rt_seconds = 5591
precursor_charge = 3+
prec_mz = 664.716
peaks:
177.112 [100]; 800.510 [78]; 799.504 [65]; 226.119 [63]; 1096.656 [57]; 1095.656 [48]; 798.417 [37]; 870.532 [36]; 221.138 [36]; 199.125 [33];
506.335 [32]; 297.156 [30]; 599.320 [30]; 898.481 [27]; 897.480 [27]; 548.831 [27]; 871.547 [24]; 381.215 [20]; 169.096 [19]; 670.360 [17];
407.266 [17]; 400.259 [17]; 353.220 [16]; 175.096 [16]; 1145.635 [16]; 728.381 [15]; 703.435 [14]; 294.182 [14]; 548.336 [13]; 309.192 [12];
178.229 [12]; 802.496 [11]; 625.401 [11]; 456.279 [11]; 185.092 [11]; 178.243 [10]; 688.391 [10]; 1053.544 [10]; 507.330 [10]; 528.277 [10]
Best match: APPSVFAQVPQAPPVLVFK
Match confidence: 98%
Molecular formula: C97H150N22O23
Intensity explained: 48%
Protein's organism: Mus musculus
Precursor neutral mass: 1991.126 Da
Order taken from the database: A1-P2, P3-F6, P10-Q11, P13-V15, L16-V17, F18-K19
Fragment assignments:
b2: 169.096
y2: 294.182
int(PQA): 297.156
int(PPSV): 381.215
y7++: 400.259
int(PPVL): 407.266
y4: 506.335
y10++: 548.336
b6: 599.320
b7: 670.360
b8: 798.417
y7: 799.504
y8: 870.532
b9: 897.480
b9 13C: 898.481
y10: 1095.656
y10 13C: 1096.656

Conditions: Species: Mus musculus. Cortex homogenized in ammonium bicarbonate with inhibitors, acetone precipitated, reduced/alkylated (iodoethanol), barocycler trypsin digestion, C18 desalting, PolyMAC phosphopeptide enrichment; nanoLC C18 160-min gradient, Orbitrap Fusion Lumos DDA HCD. The sample: strain: C57; material: sensorimotor cortex homogenate; treatment: alpha-synuclein preformed fibrils; time: 3 months post-injection; extract: phosphopeptide enrichment (PolyMAC). Proteolytic enzyme: trypsin. MS instrument: Orbitrap Fusion Lumos | fragmentation: HCD.